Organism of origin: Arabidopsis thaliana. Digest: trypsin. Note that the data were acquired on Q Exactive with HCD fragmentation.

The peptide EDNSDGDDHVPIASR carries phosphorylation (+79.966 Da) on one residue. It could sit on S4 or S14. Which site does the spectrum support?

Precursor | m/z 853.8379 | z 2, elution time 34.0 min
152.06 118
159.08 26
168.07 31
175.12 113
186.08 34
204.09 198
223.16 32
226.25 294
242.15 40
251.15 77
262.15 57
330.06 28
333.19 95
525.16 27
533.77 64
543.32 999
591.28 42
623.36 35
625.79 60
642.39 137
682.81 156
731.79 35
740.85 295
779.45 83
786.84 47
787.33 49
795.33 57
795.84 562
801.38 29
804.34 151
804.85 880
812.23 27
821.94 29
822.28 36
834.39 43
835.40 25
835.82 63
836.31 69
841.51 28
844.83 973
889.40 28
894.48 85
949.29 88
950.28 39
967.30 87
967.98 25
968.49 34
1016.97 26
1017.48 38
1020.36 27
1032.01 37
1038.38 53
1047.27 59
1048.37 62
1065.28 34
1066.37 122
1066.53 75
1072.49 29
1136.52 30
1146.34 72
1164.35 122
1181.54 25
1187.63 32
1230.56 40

The site turns out to be S4: EDNS(ph)DGDDHVPIASR. Evidence: y5 at 543.32, y6 at 642.39 and b10 at 1164.35. Fits S4. Does not fit S14.

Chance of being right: 0.99
Ion assignments: internal-AS at 159.08; y1 at 175.12; y2 at 262.15; y3 at 333.19; y10^2+ at 533.77; y5 at 543.32; y11^2+ at 591.28; y12-98^2+ at 625.79; y6 at 642.39; y13-98^2+ at 682.81; y7 at 779.45; p-98^2+ at 804.85; p-18^2+ at 844.83; y8 at 894.48; b9-98 at 967.30; b9-18 at 1047.27; b9 at 1065.28; b10-98 at 1066.37; y10 at 1066.53; b10-18 at 1146.34; b10 at 1164.35; y11 at 1181.54